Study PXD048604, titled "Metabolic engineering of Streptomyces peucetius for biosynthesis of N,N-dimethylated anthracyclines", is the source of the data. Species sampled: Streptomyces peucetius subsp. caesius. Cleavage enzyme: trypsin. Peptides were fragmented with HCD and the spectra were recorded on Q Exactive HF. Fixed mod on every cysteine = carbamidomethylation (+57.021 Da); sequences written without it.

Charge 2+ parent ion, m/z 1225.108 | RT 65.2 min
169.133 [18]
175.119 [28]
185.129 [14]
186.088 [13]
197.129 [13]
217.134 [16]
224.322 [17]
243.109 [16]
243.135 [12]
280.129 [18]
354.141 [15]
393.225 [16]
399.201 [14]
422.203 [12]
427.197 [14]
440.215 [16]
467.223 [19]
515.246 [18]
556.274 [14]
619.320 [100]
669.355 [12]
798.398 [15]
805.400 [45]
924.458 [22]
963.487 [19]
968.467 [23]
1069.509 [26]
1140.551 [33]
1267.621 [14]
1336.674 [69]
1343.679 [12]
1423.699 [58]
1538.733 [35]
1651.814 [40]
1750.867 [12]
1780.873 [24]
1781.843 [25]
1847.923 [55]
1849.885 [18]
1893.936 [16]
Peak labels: {"y1 +R": 175.119, "y3 +YE": 467.223, "y11": 1267.621, "y16": 1750.867, "y17 +P": 1847.923, "y17^2+": 924.458, "b2 +AN": 186.088, "b3 +G": 243.109, "b5-NH3": 422.203}
First choice: ANGPVYPPSAEVFAALEATPYER (confidence 90%)
Modifications: none | Elemental formula: C112H165N27O35 | Calculated monoisotopic mass: 2448.1961 Da | Matched intensity: 20% | Bond coverage: 7 of 22 | Residues whose order the peaks leave open: A1-N2, P4-Y6, P8-V12, F13-P20, Y21-E22